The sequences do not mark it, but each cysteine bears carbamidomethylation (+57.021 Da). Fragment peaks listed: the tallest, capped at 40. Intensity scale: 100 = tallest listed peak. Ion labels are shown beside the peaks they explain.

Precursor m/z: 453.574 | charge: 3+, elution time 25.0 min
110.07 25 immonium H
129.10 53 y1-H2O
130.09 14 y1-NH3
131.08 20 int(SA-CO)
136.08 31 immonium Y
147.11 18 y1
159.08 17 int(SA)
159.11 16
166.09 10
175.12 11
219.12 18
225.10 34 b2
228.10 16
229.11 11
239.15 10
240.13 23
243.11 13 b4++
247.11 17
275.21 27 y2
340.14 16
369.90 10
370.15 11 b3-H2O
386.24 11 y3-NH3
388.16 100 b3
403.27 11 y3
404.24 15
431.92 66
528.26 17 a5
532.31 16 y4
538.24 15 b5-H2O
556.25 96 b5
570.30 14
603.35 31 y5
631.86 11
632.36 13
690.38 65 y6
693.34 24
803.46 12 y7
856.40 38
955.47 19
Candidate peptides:
#1 HSYPALSAEQKK | near certain, 99%
PTMs: none; Molecular formula: C60H95N17O19; Backbone bonds with an ion: 10 of 11; From protein: Fructose-bisphosphate aldolase C (ALDOC, P09972); Location: 3-14; Taxon: Homo sapiens; Neutral mass: 1357.700 Da; Residues the ladder does not order: H1-S2

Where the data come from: The sample under study is from Homo sapiens. Conditions of this sample: clinical group: histologically normal; time: adult; material: frontal cortex; extract: basic reversed-phase peptide fractionation; method: basic reversed-phase fractionation, LTQ Orbitrap Elite; fraction: 11. Peptides were fragmented with HCD.